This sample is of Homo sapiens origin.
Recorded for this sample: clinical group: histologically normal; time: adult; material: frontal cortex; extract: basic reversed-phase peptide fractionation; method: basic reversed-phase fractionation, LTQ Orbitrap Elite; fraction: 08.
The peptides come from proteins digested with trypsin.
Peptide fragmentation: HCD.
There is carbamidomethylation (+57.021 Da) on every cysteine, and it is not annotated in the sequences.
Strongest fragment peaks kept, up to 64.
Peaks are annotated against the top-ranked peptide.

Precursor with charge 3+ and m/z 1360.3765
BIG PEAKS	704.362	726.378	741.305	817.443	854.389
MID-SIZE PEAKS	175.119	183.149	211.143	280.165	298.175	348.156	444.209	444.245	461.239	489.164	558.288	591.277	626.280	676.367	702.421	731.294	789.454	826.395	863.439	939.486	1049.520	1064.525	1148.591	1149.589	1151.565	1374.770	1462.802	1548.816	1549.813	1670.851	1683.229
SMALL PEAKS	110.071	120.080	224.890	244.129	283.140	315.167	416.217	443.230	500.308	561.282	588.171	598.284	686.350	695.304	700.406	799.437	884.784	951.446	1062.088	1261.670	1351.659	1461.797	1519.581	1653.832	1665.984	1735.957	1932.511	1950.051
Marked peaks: 444.245 y4, 558.288 y5 +N, 726.378 y7 +PA, 863.439 y8 +H, 1049.520 y9 +W, 1148.591 y10 +V, 1261.670 y11 +I, 1461.797 y13 +SL, 1548.816 y14 +S, 244.129 b2 +DK, 315.167 b3 +A, 444.209 b4 +E, 591.277 b5 +F, 704.362 b6 +I, 817.443 b7 +L, 686.350 b6-H2O, 799.437 b7-H2O, 416.217 a4, 676.367 a6, 789.454 a7, 183.149 int LP-CO, 211.143 int LP, 280.165 int PIS-H2O, 283.140 int PAN, 298.175 int PIS, 348.156 int AEF, 461.239 int AEFI, 626.280 int PN(+0.98)GQEV, 110.071 imm. H, 120.080 imm. F, 1149.589 y10 M+1, 1549.813 y14 M+1
Call: DKAEFILPN(+0.98)GQEVDLPISYLTSVSSLIVWHPANPAEK [0.40]; or DKAEFILPNGQEVDLPISYLTSVSSLIVWHPANPAEK at M+1 [0.40]; or DKAEFILPNGQ(+0.98)EVDLPISYLTSVSSLIVWHPANPAEK [0.10]
Neutral mass: 4078.108 Da